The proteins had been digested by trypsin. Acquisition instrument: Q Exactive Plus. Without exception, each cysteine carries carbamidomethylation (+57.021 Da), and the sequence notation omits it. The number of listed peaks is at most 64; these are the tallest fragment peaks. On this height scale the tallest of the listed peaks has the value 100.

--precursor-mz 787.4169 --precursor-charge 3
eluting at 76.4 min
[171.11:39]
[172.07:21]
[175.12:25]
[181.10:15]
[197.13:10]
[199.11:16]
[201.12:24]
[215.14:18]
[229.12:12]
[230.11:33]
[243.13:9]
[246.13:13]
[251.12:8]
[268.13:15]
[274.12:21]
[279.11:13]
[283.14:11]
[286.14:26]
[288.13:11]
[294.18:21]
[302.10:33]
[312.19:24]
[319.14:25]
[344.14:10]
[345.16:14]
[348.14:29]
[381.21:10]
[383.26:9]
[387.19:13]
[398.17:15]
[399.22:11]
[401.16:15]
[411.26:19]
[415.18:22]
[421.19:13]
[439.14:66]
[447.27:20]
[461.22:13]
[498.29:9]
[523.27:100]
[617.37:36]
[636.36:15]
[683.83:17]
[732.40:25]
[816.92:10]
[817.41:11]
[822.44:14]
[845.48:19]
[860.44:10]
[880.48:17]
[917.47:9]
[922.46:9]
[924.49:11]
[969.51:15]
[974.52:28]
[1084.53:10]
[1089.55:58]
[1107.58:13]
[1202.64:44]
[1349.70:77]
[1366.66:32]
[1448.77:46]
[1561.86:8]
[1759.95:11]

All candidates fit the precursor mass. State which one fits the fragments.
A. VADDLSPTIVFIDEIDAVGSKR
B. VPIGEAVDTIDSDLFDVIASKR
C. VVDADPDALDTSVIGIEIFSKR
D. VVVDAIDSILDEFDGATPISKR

A = VADDLSPTIVFIDEIDAVGSKR.

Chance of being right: 0.99
What each peak is: 171.11 is b2; 175.12 is y1; 268.13 is b3-H2O; 286.14 is b3; 294.18 is int. PTI-H2O; 302.10 is int. ADD; 312.19 is int. PTI; 344.14 is int. DDL; 399.22 is int. LSPT; 401.16 is b4; 411.26 is int. PTIV; 415.18 is int. ADDL; 447.27 is y4; 617.37 is y6; 732.40 is y7; 845.48 is y8; 880.48 is y16 2+; 974.52 is y9; 1089.55 is y10; 1202.64 is y11; 1349.70 is y12; 1448.77 is y13; 1561.86 is y14; 1759.95 is y16
Further peaks fit a co-eluting peptide: GNFFLTWEPGQDFWIPHNR [z=3] - 172.07 is b2; 319.14 is b3; 523.27 is y4; 636.36 is y5; 822.44 is y6; 969.51 is y7; 1084.53 is y8; 1366.66 is y11